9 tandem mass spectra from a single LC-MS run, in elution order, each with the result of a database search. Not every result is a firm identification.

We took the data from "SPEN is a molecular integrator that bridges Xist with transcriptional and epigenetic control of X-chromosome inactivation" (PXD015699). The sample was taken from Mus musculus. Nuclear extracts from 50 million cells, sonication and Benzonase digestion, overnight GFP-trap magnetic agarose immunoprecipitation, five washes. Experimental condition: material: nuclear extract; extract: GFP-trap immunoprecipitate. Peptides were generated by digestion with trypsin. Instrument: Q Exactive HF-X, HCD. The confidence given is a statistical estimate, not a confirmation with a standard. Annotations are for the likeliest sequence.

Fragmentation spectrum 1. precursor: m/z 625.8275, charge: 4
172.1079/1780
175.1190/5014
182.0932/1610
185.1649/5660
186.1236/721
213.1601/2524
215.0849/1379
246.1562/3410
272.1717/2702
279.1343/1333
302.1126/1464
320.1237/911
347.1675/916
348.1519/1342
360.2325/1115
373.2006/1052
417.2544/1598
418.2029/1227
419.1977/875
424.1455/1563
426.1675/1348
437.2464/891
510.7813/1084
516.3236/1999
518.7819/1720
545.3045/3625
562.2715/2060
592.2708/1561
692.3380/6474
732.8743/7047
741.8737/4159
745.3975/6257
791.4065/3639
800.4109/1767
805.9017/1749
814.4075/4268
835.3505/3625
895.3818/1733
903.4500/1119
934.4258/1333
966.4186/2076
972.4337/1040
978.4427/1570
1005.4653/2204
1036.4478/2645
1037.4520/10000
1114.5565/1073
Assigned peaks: 175.1190: y1, 373.2006: y6^2+, 417.2544: y3, 437.2464: y7^2+, 510.7813: b9^2+, 516.3236: y4, 518.7819: y8^2+, 732.8743: b13^2+, 745.3975: y6, 805.9017: b14-17^2+, 814.4075: b14^2+
Peptide matches: {"RSPSRPLPEVTDEYKNDVKNR": "high"}
Mods: none
Monoisotopic mass: 2499.2830 Da
Mass error: -0.8 ppm
Protein's organism: Mus musculus

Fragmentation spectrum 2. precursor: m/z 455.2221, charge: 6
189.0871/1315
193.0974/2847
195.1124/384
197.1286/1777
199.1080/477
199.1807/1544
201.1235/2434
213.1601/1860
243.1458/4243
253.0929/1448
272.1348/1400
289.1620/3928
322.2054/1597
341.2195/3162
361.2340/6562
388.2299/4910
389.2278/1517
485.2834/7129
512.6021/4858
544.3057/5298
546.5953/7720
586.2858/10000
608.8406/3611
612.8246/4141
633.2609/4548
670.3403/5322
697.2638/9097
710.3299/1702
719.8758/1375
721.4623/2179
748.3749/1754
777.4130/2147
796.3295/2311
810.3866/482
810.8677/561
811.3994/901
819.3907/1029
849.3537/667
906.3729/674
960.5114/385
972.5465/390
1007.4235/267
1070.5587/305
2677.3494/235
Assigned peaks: 322.2054: y5^2+, 512.6021: y13^3+, 544.3057: y9^2+, 612.8246: y10^2+, 670.3403: y11^2+, 719.8758: y12^2+, 972.5465: y8, 1007.4235: b9, 1070.5587: y9-17
Peptide matches: {"TGYEQFHSGPSPVDHDSLESKRPR": "high"}
Mods: none
Monoisotopic mass: 2725.2845 Da
Mass error: +1.6 ppm
Protein's organism: Mus musculus

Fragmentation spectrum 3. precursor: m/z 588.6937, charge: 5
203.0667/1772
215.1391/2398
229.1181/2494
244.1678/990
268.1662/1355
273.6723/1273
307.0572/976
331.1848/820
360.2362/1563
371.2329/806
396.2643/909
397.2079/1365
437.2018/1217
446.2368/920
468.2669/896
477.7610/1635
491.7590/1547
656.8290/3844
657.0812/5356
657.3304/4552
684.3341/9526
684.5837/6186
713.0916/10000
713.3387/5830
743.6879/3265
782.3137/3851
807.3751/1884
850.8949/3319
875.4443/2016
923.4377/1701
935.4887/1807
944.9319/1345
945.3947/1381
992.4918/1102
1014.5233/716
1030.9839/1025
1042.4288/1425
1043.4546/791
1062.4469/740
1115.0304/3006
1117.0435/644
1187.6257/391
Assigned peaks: 229.1181: b2, 268.1662: int PGL, 396.2643: int PGLK, 437.2018: y3, 743.6879: y18^3+, 782.3137: y6, 850.8949: y13-17^2+, 875.4443: y22^3+, 923.4377: y14^2+, 945.3947: y7, 1030.9839: y16^2+, 1042.4288: y8, 1115.0304: y18^2+, 1187.6257: b21^2+
Peptide matches: {"IDSPGLKPASQQVYRKEPYSEEMMR": "high"}
Mods: none
Monoisotopic mass: 2938.4317 Da
Mass error: +0.1 ppm
Protein's organism: Mus musculus

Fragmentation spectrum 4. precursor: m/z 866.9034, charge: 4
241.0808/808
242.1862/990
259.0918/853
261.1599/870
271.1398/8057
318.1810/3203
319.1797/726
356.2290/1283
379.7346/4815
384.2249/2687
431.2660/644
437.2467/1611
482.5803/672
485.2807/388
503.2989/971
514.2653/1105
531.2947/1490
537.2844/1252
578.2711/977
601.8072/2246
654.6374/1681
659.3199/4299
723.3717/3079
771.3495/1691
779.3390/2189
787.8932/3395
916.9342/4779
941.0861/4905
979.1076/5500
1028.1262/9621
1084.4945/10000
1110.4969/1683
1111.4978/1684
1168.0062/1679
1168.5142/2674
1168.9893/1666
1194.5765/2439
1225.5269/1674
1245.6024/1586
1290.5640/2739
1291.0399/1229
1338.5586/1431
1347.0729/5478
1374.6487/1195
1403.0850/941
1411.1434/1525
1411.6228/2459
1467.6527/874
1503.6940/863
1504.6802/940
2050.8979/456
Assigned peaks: 241.0808: int EE-18, 242.1862: int LK, 259.0918: int EE, 261.1599: int IF, 271.1398: b3, 318.1810: int GIF, 356.2290: a4, 379.7346: y7^2+, 384.2249: b4, 431.2660: int GIFL, 437.2467: y8^2+, 482.5803: y13^3+, 503.2989: a5, 514.2653: b5-17, 531.2947: b5, 537.2844: y10^2+, 601.8072: y11^2+, 654.6374: y17^3+, 659.3199: y12^2+, 723.3717: y13^2+, 787.8932: y14^2+, 916.9342: y16^2+, 941.0861: y24^3+, 1084.4945: y28^3+, 1110.4969: y19^2+, 1168.0062: y20^2+, 1168.5142: y20^2+ 13C, 1225.5269: y21^2+, 1245.6024: b11, 1338.5586: y23-17^2+, 1347.0729: y23^2+, 1374.6487: b12, 1467.6527: y25^2+, 1503.6940: b13
Peptide matches: {"NVGIFLKNEDDEEEEEEKDEAEDLLGRGSR": "very high"}
Mods: none
Monoisotopic mass: 3463.5863 Da
Mass error: -0.5 ppm

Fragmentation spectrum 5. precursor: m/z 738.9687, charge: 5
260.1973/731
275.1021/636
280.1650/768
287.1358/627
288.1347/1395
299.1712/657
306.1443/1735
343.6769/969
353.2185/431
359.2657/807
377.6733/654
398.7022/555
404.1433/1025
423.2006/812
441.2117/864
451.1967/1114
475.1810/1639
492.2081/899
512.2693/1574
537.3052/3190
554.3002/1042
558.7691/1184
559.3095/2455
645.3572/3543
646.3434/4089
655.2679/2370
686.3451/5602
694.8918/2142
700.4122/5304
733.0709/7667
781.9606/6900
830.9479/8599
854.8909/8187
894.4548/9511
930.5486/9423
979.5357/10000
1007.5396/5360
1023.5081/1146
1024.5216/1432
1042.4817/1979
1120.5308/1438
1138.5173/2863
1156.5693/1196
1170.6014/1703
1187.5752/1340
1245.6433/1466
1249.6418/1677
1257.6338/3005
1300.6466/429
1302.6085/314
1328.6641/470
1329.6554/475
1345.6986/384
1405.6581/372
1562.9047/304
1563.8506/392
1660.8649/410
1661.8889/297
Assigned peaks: 260.1973: y2, 275.1021: b2-17, 404.1433: b3-17, 475.1810: b4-17, 492.2081: b4, 645.3572: y11^2+, 655.2679: b5, 694.8918: y12^2+
Peptide matches: {"QYEAYVQALEGKYTDLNSNDVTGLRESEEKLK": "low"}
Likely also present: FASYLTFSPSEVK, charge 2, m/z 738.37; its peaks: 306.1443: b3, 559.3095: y5, 646.3434: y6, 894.4548: y8, 1007.5396: y9, 1170.6014: y10, 1257.6338: y11

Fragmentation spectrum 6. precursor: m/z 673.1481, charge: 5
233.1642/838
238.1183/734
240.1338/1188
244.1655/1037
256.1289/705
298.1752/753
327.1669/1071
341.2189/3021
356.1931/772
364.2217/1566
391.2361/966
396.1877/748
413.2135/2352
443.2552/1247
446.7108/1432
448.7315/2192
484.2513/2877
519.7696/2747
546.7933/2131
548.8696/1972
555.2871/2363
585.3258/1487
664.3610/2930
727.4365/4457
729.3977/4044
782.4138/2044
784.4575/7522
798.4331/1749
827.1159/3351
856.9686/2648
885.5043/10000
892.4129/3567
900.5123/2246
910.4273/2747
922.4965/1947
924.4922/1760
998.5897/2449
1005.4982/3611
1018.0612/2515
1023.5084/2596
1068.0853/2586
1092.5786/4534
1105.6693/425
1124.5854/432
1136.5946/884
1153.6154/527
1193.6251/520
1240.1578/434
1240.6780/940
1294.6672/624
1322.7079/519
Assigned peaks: 244.1655: y2, 341.2189: y3, 356.1931: y6^2+, 546.7933: y11^2+, 782.4138: y7, 924.4922: y9, 1092.5786: y11, 1193.6251: y12, 1294.6672: y13
Peptide matches: {"LAQQQANAAAAAAAAAATATSTAATTPAAAAQQNPPK": "low"}

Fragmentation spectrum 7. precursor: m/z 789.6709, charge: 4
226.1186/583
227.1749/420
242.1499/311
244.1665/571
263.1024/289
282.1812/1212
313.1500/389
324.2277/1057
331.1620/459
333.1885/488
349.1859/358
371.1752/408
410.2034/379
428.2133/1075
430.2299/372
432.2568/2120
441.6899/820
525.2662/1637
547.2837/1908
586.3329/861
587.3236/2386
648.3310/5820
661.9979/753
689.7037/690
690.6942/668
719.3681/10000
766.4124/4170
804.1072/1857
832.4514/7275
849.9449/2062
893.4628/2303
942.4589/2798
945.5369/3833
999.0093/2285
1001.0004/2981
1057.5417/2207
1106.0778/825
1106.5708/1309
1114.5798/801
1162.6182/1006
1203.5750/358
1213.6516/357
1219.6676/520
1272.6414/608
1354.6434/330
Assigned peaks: 226.1186: int QP, 227.1749: int IL, 282.1812: int API, 313.1500: b3, 324.2277: int PIL, 333.1885: y3, 432.2568: y4, 441.6899: b7-17^2+, 547.2837: y5, 648.3310: y6, 719.3681: y7, 832.4514: y8, 945.5369: y9, 1001.0004: b17^2+, 1106.0778: b19^2+, 1106.5708: b19^2+ 13C, 1162.6182: b20^2+, 1354.6434: b11
Peptide matches: {"SQPERDWVLNEFRSGKAPILIATDVASR": "high"}
Mods: none
Monoisotopic mass: 3154.6523 Da
Mass error: +0.7 ppm
Protein's organism: Mus musculus

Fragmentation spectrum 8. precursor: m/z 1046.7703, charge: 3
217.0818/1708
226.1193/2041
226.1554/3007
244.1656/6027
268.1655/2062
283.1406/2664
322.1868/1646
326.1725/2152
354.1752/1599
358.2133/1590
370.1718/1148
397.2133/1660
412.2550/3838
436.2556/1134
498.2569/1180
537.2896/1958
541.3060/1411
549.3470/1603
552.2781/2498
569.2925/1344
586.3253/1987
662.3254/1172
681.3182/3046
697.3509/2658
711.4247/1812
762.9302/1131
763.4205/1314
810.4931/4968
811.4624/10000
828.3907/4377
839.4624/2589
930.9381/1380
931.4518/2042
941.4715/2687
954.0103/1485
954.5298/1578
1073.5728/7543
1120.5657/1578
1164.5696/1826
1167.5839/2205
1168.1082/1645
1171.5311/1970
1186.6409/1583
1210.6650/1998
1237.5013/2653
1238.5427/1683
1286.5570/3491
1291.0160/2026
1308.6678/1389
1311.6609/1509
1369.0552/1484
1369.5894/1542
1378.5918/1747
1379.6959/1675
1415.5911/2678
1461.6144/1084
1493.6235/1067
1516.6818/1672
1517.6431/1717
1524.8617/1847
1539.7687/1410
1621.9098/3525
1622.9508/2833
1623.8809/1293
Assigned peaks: 217.0818: b2, 226.1193: y3^2+, 322.1868: y2, 552.2781: y4, 681.3182: y5, 828.3907: y6, 941.4715: y7, 1171.5311: y9, 1286.5570: y10, 1378.5918: b13, 1415.5911: y11, 1461.6144: y25^2+, 1493.6235: b14, 1517.6431: y26-17^2+
Peptide matches: {"SEGEGVASRDNFEDETEDDDLFETEFR": "high"}
Mods: none
Monoisotopic mass: 3137.2858 Da
Mass error: +1.1 ppm
Protein's organism: Mus musculus

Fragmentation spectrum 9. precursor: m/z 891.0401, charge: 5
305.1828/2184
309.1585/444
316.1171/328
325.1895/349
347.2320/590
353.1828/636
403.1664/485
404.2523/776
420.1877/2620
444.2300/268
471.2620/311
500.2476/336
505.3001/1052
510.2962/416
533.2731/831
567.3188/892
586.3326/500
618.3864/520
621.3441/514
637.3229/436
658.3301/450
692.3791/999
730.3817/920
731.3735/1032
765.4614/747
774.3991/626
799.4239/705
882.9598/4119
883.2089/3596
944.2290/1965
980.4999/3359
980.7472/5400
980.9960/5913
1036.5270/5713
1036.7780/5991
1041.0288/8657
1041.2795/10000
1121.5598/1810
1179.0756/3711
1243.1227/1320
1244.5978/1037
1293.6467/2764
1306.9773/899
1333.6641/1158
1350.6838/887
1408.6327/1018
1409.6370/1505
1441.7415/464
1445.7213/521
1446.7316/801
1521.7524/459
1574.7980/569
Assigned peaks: 305.1828: y3, 403.1664: b3-17, 404.2523: y4, 420.1877: b3, 505.3001: y5, 533.2731: b4, 618.3864: y6, 1121.5598: y20^2+, 1179.0756: y21^2+, 1243.1227: y22^2+, 1244.5978: b21^2+, 1293.6467: y23^2+, 1306.9773: y35^3+
Peptide matches: {"YQQLFEDIRGQSDTAITKDMFEEALRALADDDFLTVTGK": "high"}
Mods: none
Monoisotopic mass: 4450.1639 Da
Mass error: +0.1 ppm
Protein's organism: Mus musculus
Likely also present: IGWSLTTSGMLLGEEEFSYGYSLK, charge 3, m/z 890.10; its peaks: 347.2320: y3, 510.2962: y4, 567.3188: y5, 730.3817: y6, 1408.6327: y12, 1446.7316: b14